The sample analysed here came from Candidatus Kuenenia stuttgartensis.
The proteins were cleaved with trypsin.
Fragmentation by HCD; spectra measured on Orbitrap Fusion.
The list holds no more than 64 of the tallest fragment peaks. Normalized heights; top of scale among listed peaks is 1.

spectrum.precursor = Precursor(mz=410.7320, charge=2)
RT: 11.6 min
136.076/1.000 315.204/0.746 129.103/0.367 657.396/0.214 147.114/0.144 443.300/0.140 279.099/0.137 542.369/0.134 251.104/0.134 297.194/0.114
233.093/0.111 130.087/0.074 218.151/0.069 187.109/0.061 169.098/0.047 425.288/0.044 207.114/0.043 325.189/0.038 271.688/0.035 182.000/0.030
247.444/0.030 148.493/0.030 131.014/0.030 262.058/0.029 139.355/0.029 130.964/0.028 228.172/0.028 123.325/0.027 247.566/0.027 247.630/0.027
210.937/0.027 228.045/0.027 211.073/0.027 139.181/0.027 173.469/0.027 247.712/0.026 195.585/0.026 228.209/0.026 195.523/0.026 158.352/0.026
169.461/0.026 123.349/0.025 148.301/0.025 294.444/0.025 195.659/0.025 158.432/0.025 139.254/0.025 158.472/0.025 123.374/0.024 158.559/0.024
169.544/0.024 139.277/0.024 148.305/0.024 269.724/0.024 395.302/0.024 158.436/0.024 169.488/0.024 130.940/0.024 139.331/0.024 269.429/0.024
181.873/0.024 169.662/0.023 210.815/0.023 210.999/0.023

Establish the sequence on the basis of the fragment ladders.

With a charge of 2+, the precursor at m/z 410.7320 amounts to 819.449 Da as a neutral molecule.

y fragments, read from the C-terminus, starting with one water and one proton (19.018):
y1 147.114: +128.096 = K
y2 218.151: +71.037 = A
y3 315.204: +97.053 = P
y4 443.300: +128.096 = K
y5 542.369: +99.069 = V
y6 657.396: +115.027 = D
From the last y ion to the intact peptide (MH+): 163.06 = Y

The sequence assigned to this spectrum is YDVKPAK, and its computed mass is 819.449 Da.

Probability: 99%
Fragment annotation:
129.103 → y1-H2O
130.087 → y1-NH3
136.076 → imm. Y
147.114 → y1
169.098 → int. PA
218.151 → y2
228.172 → int. VK
251.104 → a2
271.688 → y5++
279.099 → b2
297.194 → y3-H2O
315.204 → y3
425.288 → y4-H2O
443.300 → y4
542.369 → y5
657.396 → y6